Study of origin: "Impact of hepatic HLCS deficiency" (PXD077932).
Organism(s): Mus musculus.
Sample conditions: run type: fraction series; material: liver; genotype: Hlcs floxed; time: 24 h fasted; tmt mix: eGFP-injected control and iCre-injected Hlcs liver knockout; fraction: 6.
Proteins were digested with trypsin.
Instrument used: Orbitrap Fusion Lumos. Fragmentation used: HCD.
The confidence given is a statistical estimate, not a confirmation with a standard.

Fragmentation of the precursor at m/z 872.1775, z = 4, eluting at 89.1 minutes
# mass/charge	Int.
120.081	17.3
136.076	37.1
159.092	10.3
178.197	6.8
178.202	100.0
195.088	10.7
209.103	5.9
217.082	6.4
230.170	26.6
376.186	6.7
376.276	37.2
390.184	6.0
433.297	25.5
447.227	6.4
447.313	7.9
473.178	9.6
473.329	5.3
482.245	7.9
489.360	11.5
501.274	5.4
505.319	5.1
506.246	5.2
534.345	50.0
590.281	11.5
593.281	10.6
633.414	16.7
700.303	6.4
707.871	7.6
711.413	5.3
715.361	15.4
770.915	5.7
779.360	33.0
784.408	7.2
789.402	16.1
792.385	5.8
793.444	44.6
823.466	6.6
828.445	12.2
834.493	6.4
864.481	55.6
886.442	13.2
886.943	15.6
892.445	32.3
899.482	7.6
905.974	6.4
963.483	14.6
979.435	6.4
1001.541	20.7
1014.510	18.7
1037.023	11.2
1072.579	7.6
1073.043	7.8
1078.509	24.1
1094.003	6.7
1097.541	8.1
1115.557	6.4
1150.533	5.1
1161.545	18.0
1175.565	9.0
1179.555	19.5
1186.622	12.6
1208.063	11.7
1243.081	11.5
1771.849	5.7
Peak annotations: 136.076: imm(Y) | 159.092: imm(W) | 195.088: GH internal | 209.103: AH internal | 217.082: DT internal | 230.170: intact tag | 376.276: y1+ | 433.297: y2+ | 473.178: GHYD internal | 501.274: y7++ | 506.246: b2+ | 534.345: y3+ | 593.281: b3+ | 633.414: y4+ | 707.871: y11++ | 715.361: y18+++ | 779.360: b4+ | 789.402: y12++ | 793.444: y5+ | 828.445: b5-CH4SO+ | 864.481: y6+ | 886.442: y14++ | 886.943: y14++ isotope | 892.445: b5+ | 899.482: b6-CH4SO+ | 963.483: b6+ | 1001.541: y7+ | 1014.510: b7-CH4SO+ | 1037.023: y17++ | 1072.579: y8+ | 1078.509: b7+ | 1094.003: b17++ | 1115.557: b8-CH4SO+ | 1150.533: b18++ | 1161.545: b8-H2O+ | 1179.555: b8+ | 1186.622: y9+ | 1243.081: b20++ | 1771.849: b14+
Top hit: [+229.1629]-EM[+15.9949]SWIADTYASTIGHYDINAHAC[+57.0215]VTGK[+229.1629] - almost certain
Mods: a TMT 6/10/11-plex tag on the N-terminus, oxidation on M2, carbamidomethylation on C23 and a TMT 6/10/11-plex tag on K27
Monoisotopic mass: 3484.6797 Da
Error: +0.3 ppm
Intensity explained: 71%
Source protein: Glutamate dehydrogenase 1, mitochondrial (Glud1, P26443)
Protein's organism: Mus musculus
Order not fixed by the main ion series: E1-M2, S11-I13